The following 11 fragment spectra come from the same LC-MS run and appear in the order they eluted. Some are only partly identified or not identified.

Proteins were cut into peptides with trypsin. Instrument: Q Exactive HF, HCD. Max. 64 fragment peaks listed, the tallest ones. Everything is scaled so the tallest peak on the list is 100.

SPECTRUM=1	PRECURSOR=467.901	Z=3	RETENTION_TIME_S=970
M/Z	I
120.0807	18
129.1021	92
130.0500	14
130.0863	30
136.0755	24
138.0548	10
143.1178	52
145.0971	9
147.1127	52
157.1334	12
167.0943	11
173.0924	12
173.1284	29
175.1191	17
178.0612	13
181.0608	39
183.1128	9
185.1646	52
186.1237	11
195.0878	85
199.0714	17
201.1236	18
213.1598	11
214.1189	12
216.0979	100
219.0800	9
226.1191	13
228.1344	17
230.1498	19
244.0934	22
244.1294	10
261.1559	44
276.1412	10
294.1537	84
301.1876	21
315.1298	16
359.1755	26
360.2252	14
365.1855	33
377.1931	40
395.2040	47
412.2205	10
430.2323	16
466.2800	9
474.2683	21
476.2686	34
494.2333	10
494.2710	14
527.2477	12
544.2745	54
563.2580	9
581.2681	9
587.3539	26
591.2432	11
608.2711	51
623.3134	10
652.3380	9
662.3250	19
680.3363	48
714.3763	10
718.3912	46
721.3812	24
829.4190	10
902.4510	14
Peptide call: GHVTVEGINEAM(ox)K as its M+1 isotope (99%)
Marked peaks: 129.1021: y1-H2O; 195.0878: b2; 294.1537: b3; 544.2745: y5-CH4SO; 147.1127: y1; 608.2711: y5; 680.3363: b7; 395.2040: b4; 377.1931: b4-H2O; 365.1855: y3; 130.0863: y1-NH3; 301.1876: y3-CH4SO; 662.3250: b7-H2O; 230.1498: y2-CH4SO; 430.2323: y4-CH4SO; 315.1298: int. NEA; 494.2710: b5; 591.2432: y5-NH3; 167.0943: a2; 623.3134: b6; 494.2333: y4; 714.3763: y7-CH4SO; 466.2800: a5; 652.3380: a7

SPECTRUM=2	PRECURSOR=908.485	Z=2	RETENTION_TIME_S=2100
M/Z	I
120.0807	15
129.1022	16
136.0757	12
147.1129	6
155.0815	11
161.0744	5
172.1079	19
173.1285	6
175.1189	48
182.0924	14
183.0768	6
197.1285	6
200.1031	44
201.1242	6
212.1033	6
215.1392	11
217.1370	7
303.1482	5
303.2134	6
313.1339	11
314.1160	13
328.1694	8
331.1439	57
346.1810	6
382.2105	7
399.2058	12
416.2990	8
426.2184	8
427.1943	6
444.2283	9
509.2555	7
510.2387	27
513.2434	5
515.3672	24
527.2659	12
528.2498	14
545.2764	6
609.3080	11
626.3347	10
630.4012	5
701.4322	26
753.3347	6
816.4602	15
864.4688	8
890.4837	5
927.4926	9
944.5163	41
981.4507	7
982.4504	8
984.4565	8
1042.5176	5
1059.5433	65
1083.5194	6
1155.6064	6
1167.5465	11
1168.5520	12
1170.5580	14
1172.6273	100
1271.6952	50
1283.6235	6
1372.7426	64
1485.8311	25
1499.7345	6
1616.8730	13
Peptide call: QAMLTVLDQDADVLKR (75%)
Marked peaks: 1172.6273: y10; 1059.5433: y9; 1372.7426: y12; 331.1439: b3; 1271.6952: y11; 175.1189: y1; 200.1031: b2; 944.5163: y8; 701.4322: y6; 1485.8311: y13; 515.3672: y4; 172.1079: a2; 816.4602: y7; 528.2498: b5-NH3; 182.0924: b2-H2O; 314.1160: b3-NH3; 1616.8730: y14; 527.2659: b5-H2O; 313.1339: b3-H2O; 215.1392: int. LT; 626.3347: b6-H2O; 927.4926: y8-NH3; 444.2283: b4; 416.2990: y3; 426.2184: b4-H2O; 328.1694: int. MLT-H2O; 201.1242: int. TV; 545.2764: b5; 183.0768: b2-NH3; 197.1285: int. LT-H2O; 173.1285: int. TV-CO; 303.2134: y2; 1155.6064: y10-NH3; 346.1810: int. MLT; 1042.5176: y9-NH3; 303.1482: a3

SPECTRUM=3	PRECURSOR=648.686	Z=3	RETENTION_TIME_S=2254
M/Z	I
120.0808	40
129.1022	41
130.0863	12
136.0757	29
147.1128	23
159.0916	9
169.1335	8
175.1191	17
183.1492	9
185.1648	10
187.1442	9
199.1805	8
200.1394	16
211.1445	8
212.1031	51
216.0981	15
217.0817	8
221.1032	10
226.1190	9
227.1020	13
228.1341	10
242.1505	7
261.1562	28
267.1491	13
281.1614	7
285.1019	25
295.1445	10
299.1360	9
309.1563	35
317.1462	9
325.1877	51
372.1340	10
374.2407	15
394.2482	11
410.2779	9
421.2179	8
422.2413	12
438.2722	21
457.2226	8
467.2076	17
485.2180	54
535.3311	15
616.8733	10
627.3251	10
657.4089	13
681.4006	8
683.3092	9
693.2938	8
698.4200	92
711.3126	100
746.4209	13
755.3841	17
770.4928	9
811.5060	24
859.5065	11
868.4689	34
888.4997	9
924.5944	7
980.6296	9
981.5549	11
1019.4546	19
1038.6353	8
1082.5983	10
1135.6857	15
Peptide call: HM(ox)SLPEPPNILPNILNK as its M+1 isotope (98%)
Marked peaks: 711.3126: b6; 698.4200: y6; 485.2180: b4; 325.1877: int. PNI; 212.1031: int. PN; 129.1022: y1-H2O; 309.1563: int. PPN; 261.1562: y2; 285.1019: b2; 811.5060: y7; 147.1128: y1; 438.2722: int. PNIL; 1019.4546: b9; 467.2076: b4-H2O; 200.1394: int. NI-CO; 1135.6857: y10; 374.2407: y3; 227.1020: int. PE; 422.2413: int. PPNI; 130.0863: y1-NH3; 221.1032: b2-CH4SO; 616.8733: y11++; 228.1341: int. NI; 372.1340: b3; 183.1492: int. LP-CO; 681.4006: y12++; 457.2226: a4; 1038.6353: y9; 421.2179: b4-CH4SO; 211.1445: int. LP; 924.5944: y8

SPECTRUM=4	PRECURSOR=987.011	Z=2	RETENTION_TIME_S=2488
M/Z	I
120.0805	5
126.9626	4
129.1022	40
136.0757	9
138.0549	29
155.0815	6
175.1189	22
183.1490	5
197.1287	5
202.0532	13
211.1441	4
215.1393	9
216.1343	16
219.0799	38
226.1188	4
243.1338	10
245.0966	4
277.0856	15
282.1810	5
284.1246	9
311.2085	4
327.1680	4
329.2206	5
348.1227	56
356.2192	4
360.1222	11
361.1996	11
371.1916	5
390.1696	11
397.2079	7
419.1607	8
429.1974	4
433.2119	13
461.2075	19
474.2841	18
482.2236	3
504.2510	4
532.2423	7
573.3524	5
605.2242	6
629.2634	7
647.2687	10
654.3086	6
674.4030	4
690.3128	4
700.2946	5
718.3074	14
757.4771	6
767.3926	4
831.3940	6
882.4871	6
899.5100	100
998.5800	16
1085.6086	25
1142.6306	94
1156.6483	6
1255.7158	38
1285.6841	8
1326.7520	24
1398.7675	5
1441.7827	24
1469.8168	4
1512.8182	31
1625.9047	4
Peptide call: unassigned

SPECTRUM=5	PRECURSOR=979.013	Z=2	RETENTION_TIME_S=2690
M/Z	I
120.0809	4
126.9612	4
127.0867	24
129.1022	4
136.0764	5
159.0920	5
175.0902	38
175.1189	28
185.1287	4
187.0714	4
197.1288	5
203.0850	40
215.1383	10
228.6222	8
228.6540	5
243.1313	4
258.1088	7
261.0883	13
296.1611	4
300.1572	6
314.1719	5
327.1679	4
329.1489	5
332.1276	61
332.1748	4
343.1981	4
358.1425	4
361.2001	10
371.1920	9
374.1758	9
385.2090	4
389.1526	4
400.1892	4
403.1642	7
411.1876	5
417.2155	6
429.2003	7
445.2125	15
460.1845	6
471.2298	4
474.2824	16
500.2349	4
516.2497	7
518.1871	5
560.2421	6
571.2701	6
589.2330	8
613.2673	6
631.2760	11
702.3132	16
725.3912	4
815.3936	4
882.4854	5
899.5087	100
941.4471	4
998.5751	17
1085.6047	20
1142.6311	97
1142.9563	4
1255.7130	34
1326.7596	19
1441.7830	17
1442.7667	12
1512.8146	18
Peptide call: GME(me)IADALGSVPQTVLWR (45%)
Marked peaks: 899.5087: y7; 1142.6311: y10; 332.1276: b3; 1255.7130: y11; 175.1189: y1; 1085.6047: y9; 1326.7596: y12; 1512.8146: y14; 1441.7830: y13; 998.5751: y8; 702.3132: b7; 474.2824: y3; 445.2125: b4; 631.2760: b6; 361.2001: y2; 371.1920: int. IADA; 258.1088: int. ADA; 516.2497: b5; 613.2673: b6-H2O; 300.1572: int. IAD; 417.2155: a4; 197.1288: int. VP; 159.0920: imm W; 882.4854: y7-NH3; 941.4471: b10-H2O; 185.1287: int. IA; 327.1679: int. PQT; 187.0714: int. AD; 815.3936: b8

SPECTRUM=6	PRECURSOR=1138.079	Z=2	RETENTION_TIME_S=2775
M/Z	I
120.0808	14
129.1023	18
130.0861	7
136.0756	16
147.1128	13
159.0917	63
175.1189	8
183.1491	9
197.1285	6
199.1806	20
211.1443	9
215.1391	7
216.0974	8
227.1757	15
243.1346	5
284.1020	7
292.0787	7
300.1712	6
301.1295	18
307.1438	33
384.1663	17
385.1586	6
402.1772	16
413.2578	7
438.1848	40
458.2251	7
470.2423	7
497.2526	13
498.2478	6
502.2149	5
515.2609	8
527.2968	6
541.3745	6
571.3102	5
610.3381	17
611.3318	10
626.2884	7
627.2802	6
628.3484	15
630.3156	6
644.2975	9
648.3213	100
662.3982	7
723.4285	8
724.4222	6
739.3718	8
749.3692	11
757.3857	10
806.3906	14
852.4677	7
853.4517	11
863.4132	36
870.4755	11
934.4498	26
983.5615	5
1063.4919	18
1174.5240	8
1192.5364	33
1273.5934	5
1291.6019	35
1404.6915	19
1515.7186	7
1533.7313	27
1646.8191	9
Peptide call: LIWNTIEIVEEAGGTPIMC(cam)K as its M+1 isotope (99%)
Marked peaks: 648.3213: y5; 159.0917: imm W; 438.1848: y3; 863.4132: y8; 1291.6019: y12; 307.1438: y2; 1192.5364: y11; 1533.7313: y14; 934.4498: y9; 199.1806: a2; 1404.6915: y13; 129.1023: y1-H2O; 301.1295: int. WN; 1063.4919: y10; 384.1663: int. WNT-H2O; 610.3381: b5-H2O; 402.1772: int. WNT; 628.3484: b5; 227.1757: b2; 806.3906: y7; 147.1128: y1; 749.3692: y6; 853.4517: b7-NH3; 870.4755: b7; 211.1443: int. PI; 183.1491: int. PI-CO; 1646.8191: y15; 1174.5240: y11-H2O; 216.0974: int. NT; 515.2609: int. IWNT; 458.2251: int. NTIE; 292.0787: int. MC(cam); 852.4677: b7-H2O; 1515.7186: y14-H2O; 130.0861: y1-NH3; 413.2578: b3; 215.1391: int. TI; 527.2968: b4; 197.1285: int. TI-H2O; 300.1712: int. IW; 983.5615: b8; 243.1346: int. IE; 502.2149: int. PIMC(cam); 1273.5934: y12-H2O

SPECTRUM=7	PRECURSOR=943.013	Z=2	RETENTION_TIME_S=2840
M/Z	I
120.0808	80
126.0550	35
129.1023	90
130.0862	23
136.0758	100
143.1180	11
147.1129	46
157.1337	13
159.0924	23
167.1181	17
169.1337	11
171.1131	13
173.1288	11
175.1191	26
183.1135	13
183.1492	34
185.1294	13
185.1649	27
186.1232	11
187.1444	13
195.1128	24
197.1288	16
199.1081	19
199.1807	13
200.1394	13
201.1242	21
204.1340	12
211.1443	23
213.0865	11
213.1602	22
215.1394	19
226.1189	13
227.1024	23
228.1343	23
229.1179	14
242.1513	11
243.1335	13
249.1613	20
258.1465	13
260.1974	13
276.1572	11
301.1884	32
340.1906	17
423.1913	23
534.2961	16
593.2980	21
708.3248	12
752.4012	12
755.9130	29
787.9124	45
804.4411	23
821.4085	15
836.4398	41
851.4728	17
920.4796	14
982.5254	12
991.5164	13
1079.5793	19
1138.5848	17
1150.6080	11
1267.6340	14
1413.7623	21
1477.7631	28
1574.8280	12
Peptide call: LVPPPLEFAVLDAVM(ox)EK as its M+1 isotope (99%)
Marked peaks: 129.1023: y1-H2O; 120.0808: imm F; 147.1129: y1; 787.9124: y14++; 836.4398: y15++; 755.9130: y14-CH4SO++; 1477.7631: y13; 185.1649: a2; 423.1913: y3; 130.0862: y1-NH3; 804.4411: y15-CH4SO++; 213.1602: b2; 593.2980: y5; 1413.7623: y13-CH4SO; 340.1906: int. PLE; 1138.5848: y10; 534.2961: int. PPPLE; 821.4085: y7; 920.4796: y8; 1267.6340: y11; 258.1465: y2-H2O; 991.5164: y9; 708.3248: y6; 1574.8280: y14; 276.1572: y2

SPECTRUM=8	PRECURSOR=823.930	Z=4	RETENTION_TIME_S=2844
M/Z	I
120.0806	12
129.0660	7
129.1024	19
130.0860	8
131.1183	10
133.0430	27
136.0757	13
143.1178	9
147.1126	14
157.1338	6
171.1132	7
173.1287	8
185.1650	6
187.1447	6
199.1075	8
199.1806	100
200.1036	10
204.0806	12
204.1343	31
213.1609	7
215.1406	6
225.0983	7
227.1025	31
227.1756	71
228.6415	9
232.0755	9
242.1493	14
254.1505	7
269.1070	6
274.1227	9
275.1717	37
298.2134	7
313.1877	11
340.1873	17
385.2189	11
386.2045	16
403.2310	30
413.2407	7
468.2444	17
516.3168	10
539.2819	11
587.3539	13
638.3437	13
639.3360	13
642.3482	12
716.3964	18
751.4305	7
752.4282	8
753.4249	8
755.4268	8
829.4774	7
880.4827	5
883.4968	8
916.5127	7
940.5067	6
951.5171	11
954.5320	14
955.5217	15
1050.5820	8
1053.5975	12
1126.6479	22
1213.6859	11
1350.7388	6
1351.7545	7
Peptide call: ILADPEIQAVLIC(cam)ASTDMHSPLSIEAIQAGK as its M+1 isotope (99%)
Marked peaks: 199.1806: a2; 227.1756: b2; 275.1717: y3; 227.1025: int. PE; 204.1343: y2; 403.2310: y4; 133.0430: imm C(cam); 1126.6479: y11; 129.1024: y1-H2O; 716.3964: y7; 468.2444: int. PEIQ; 340.1873: int. PEI; 386.2045: y4-NH3; 242.1493: int. IQ; 147.1126: y1; 587.3539: y6; 639.3360: b6; 204.0806: int. C(cam)A-CO; 385.2189: y4-H2O; 951.5171: b9; 539.2819: int. PEIQA; 1213.6859: y12; 313.1877: int. IQA; 200.1036: int. QA; 516.3168: y5; 143.1178: int. AV-CO; 274.1227: int. IC(cam); 232.0755: int. C(cam)A; 1050.5820: b10; 753.4249: b7 13C; 130.0860: y1-NH3; 752.4282: b7; 199.1075: int. PE-CO; 829.4774: y8; 171.1132: int. AV; 916.5127: y9; 213.1609: int. VL; 413.2407: b4; 298.2134: b3; 225.0983: int. HS; 129.0660: int. AG; 269.1070: int. MH; 185.1650: int. VL-CO; 1350.7388: y13; 880.4827: b8

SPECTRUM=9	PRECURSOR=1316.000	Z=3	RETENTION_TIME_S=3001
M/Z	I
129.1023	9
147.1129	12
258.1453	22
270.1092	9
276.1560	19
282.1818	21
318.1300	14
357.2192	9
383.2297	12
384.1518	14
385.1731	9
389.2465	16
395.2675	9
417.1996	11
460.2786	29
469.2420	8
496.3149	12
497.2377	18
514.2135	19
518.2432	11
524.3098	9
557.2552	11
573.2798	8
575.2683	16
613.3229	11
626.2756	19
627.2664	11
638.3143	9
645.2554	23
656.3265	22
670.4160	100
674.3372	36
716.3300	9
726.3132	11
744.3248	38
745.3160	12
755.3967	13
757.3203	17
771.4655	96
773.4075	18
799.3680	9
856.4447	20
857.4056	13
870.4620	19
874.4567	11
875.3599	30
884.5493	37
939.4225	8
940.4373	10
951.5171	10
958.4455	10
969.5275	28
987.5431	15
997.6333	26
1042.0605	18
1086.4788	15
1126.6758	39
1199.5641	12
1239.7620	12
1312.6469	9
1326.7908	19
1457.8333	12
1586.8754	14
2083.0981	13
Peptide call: TTDVTGVVTLPEGTEMVMPGDNIEMSIELITPIAIEK as its M+2 isotope (99%)
Marked peaks: 670.4160: y6; 771.4655: y7; 1126.6758: y10; 884.5493: y8; 674.3372: b7; 460.2786: y4; 969.5275: b10-H2O; 997.6333: y9; 645.2554: int. PEGTEM; 656.3265: b7-H2O; 258.1453: y2-H2O; 282.1818: int. PIA; 856.4447: b9-H2O; 514.2135: int. PEGTE; 276.1560: y2; 1326.7908: y12; 1042.0605: y19++; 497.2377: int. PGDNI; 773.4075: b8; 575.2683: b6; 987.5431: b10; 318.1300: b3; 1586.8754: y14; 384.1518: int. PGDN; 755.3967: b8-H2O; 2083.0981: y19; 147.1129: y1; 383.2297: int. TPIA; 1239.7620: y11; 1457.8333: y13; 518.2432: b5; 557.2552: b6-H2O; 417.1996: b4; 874.4567: b9; 395.2675: int. PIAI; 385.1731: int. PEGT; 270.1092: int. PGD; 129.1023: y1-H2O; 524.3098: int. PIAIE

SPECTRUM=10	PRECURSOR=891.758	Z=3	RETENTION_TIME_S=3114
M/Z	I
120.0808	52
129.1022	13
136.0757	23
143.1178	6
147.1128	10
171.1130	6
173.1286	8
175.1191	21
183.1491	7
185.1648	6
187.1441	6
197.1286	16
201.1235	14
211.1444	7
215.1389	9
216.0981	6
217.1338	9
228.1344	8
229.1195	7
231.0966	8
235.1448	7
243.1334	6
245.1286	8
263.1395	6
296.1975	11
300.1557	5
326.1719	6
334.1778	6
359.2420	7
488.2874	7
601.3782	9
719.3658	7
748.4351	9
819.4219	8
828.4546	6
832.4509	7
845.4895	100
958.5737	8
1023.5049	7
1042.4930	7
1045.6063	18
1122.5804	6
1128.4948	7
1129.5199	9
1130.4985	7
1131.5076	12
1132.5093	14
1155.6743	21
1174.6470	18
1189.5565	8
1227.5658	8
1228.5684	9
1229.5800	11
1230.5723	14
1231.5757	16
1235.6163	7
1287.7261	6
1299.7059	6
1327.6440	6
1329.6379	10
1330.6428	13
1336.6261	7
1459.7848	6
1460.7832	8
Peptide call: TFDIHAEIDFFLGEAM(ox)SAASAVADK as its M+1 isotope (55%); or KWTDLEDAFRSEDEFFPSQIGR (10%)
More than one peptide fits the precursor and some of the fragments.
Marked peaks under the best match: 120.0808: imm F; 129.1022: y1-H2O; 147.1128: y1; 819.4219: y9; 1189.5565: b10; 1042.4930: b9; 1336.6261: b11

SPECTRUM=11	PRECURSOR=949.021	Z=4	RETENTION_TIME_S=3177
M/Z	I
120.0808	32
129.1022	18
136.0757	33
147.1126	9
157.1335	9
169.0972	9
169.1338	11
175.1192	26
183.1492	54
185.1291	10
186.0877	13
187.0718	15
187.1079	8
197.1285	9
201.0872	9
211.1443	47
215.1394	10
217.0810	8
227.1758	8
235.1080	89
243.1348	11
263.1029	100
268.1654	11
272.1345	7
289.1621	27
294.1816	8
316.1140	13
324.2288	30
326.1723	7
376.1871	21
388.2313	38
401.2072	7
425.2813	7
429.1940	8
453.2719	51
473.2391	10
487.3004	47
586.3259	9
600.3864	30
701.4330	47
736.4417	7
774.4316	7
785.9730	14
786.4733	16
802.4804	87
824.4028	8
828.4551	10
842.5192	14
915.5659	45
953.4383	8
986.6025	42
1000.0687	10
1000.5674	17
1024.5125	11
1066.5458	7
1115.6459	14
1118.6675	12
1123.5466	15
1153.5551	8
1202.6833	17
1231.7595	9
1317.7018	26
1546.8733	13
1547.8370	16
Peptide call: DFLPILEPAVQSGRPLLVIAEDVDSEALTTLVVNR as its M+3 isotope (90%); or DFLPILEPAVQ(deam)SGRPLLVIAEDVDSEALTTLVVNR as its M+2 isotope (10%)
Deamidation and a 13C precursor both add about 1 Da.
Marked peaks under the best match: 263.1029: b2; 235.1080: a2; 802.4804: y7; 183.1492: int. LP-CO; 453.2719: int. PILE; 211.1443: int. LP; 487.3004: y4; 701.4330: y6; 915.5659: y8; 986.6025: y9; 388.2313: y3; 120.0808: imm F; 600.3864: y5; 324.2288: int. LPI; 289.1621: y2; 1317.7018: y12; 175.1192: y1; 376.1871: b3; 1202.6833: y11; 1115.6459: y10; 316.1140: int. AED; 243.1348: int. LE; 268.1654: int. PAV; 185.1291: int. IA; 215.1394: int. LT; 473.2391: b4; 828.4551: b7; 586.3259: b5; 157.1335: int. IA-CO; 197.1285: int. LT-H2O; 201.0872: int. AE; 169.0972: int. PA; 227.1758: int. IL; 217.0810: int. SE; 401.2072: int. SEAL; 272.1345: y2-NH3